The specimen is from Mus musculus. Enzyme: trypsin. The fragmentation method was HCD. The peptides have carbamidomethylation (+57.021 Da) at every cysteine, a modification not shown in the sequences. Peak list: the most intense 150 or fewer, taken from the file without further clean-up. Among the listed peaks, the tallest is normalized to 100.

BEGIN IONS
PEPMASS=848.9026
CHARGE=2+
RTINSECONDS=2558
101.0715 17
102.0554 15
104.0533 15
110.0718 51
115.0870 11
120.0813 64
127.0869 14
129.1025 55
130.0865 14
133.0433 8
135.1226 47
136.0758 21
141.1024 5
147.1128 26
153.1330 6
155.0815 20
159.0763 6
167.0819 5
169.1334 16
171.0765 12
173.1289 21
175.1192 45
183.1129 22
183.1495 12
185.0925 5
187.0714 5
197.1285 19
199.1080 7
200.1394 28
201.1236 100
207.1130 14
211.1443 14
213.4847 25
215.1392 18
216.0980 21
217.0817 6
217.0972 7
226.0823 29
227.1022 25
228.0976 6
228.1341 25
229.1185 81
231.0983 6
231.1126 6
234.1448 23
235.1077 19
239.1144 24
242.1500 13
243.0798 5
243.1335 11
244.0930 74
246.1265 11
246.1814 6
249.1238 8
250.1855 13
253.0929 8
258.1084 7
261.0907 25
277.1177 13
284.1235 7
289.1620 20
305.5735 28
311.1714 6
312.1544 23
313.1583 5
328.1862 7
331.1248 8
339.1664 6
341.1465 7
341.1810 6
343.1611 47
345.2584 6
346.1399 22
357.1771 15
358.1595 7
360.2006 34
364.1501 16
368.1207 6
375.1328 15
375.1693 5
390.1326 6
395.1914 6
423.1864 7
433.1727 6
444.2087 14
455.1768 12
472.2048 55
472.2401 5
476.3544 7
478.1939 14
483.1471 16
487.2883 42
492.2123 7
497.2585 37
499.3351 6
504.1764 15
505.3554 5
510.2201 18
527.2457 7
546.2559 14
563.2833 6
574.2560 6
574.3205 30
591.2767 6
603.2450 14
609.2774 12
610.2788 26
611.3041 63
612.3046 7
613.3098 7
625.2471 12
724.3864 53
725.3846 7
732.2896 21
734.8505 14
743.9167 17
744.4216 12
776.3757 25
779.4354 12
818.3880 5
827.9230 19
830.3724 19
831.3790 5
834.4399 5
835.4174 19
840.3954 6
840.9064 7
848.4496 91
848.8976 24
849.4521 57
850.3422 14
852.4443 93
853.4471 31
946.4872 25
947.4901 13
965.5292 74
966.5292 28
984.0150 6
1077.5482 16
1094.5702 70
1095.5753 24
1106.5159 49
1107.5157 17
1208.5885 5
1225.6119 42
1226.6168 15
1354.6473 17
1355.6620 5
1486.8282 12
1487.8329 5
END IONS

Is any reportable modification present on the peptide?
No modifications to list.

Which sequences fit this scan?
DLNEMEIQLNHANR
Confidence in the match: 99%

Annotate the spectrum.
immonium Q	101.0715
immonium E	102.0554
immonium M	104.0533
immonium H	110.0718
y1	175.1192
LN-CO internal	200.1394
a2	201.1236
EI-CO internal	215.1392
NE-CO internal	216.0980
NE-H2O internal	226.0823
LN internal	228.1341
b2	229.1185
IQ internal	242.1500
EM-H2O internal	243.0798
EI internal	243.1335
NE internal	244.0930
EM internal	261.0907
y2	289.1620
LNE-H2O internal	339.1664
b3	343.1611
LNE internal	357.1771
y3	360.2006
NEM internal	375.1328
EME internal	390.1326
a4	444.2087
b4-NH3	455.1768
b4	472.2048
y4	497.2585
NEME internal	504.1764
b5	603.2450
y5	611.3041
y5 13C	612.3046
y10++	613.3098
y6	724.3864
y6 13C	725.3846
b6	732.2896
y12++	734.8505
y7-NH3	835.4174
precursor-NH3++	840.3954
y7	852.4443
y7 13C	853.4471
y8	965.5292
y8 13C	966.5292
y9-NH3	1077.5482
y9	1094.5702
y9 13C	1095.5753
y10-NH3	1208.5885
y10	1225.6119
y10 13C	1226.6168
y11	1354.6473
y11 13C	1355.6620